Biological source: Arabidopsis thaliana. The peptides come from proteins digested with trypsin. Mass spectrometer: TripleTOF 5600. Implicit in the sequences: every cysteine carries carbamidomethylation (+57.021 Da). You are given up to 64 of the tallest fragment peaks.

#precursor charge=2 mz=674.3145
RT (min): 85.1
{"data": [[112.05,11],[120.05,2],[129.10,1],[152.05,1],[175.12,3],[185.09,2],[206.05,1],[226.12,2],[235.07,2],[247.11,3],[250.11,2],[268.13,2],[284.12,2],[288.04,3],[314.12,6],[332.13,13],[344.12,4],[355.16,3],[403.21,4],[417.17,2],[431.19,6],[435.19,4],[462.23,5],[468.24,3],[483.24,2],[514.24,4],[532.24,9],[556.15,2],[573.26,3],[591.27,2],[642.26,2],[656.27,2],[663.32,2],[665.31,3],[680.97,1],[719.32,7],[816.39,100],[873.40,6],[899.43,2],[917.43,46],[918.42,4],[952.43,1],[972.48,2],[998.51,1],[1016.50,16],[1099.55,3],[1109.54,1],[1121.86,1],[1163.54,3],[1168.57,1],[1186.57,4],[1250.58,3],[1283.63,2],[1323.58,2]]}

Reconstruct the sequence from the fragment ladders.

The neutral mass of the precursor (m/z 674.3145, 2+) is 1346.614 Da.

In the y series, reading runs from the C-terminus and begins at water plus a proton (19.018):
y1 175.12: +156.10 = R
y 462.23: +287.11 = a gap that fits T + W (order open)
y 591.27: +129.04 = E
y 719.32: +128.05 = a gap that fits Q, or A + G (order open)
y 816.39: +97.07 = P
y 917.43: +101.04 = T
y 1016.50: +99.07 = V
y 1163.54: +147.04 = M(+15.99)
y 1250.58: +87.04 = S
The whole peptide (MH+) lies 97.04 above the last y ion, matching P

Starting from a proton (1.007), the b series reads from the N-terminus:
b2 185.09: +184.08 = a gap that fits P + S (order open)
b3 332.13: +147.04 = M(+15.99)
b4 431.19: +99.06 = V
b5 532.24: +101.05 = T

Putting the steps together: PSM(ox)VTP[128.05 Da]E[287.11 Da]R. This is not a full sequence.

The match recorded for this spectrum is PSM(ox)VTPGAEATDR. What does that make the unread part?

Gap 128.05 -> GA (128.059)
Gap 287.11 -> ATD (287.112)
Peptide mass: 1346.614 Da (calculated).

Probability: 0.99
Labelled peaks: y1 (175.12) | b2 (185.09) | internal-PGA (226.12) | b3-CH4SO (268.13) | b3-H2O (314.12) | b3 (332.13) | b4 (431.19) | y4 (462.23) | b5-CH4SO (468.24) | b5-H2O (514.24) | b5 (532.24) | y5-H2O (573.26) | y5 (591.27) | p-H2O^2+ (665.31) | y7 (719.32) | y8 (816.39) | y9-H2O (899.43) | y9 (917.43) | y10-H2O (998.51) | y10 (1016.50) | y11 (1163.54) | y12-CH4SO (1186.57) | y12 (1250.58)